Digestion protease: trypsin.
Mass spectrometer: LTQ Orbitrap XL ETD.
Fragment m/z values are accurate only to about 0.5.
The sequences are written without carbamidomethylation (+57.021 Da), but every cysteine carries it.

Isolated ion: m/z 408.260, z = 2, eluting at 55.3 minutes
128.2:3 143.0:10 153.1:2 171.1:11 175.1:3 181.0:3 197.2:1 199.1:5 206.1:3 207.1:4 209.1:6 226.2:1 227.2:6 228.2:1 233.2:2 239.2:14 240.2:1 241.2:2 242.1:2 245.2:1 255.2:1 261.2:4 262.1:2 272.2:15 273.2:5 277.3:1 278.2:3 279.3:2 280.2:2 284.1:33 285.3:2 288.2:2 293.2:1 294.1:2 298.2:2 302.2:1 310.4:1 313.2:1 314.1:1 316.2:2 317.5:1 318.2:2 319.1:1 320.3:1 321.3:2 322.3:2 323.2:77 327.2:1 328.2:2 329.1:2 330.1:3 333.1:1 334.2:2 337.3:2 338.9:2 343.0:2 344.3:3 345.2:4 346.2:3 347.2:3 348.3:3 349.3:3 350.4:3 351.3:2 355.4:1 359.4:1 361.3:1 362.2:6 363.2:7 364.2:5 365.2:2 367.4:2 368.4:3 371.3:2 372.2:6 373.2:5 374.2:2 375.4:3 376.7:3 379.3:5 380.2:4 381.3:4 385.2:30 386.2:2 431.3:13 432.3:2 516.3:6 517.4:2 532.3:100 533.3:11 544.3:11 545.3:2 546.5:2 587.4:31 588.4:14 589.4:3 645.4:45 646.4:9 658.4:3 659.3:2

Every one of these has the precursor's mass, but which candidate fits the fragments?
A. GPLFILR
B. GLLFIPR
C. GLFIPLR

Choice B (GLLFIPR). Matching the b and y ions to the spectrum gives 3 for A, 11 for B and 9 for C.

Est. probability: 0.95
What each peak is: 175.1 -> y1+ | 272.2 -> y2+ | 385.2 -> y3+ | 532.3 -> y4+ | 645.4 -> y5+ | 323.2 -> y5++ | 171.1 -> b2+ | 284.1 -> b3+ | 431.3 -> b4+ | 544.3 -> b5+ | 143.0 -> a2+ | 386.2 -> y3+ 13C | 432.3 -> b4+ 13C | 533.3 -> y4+ 13C | 545.3 -> b5+ 13C | 646.4 -> y5+ 13C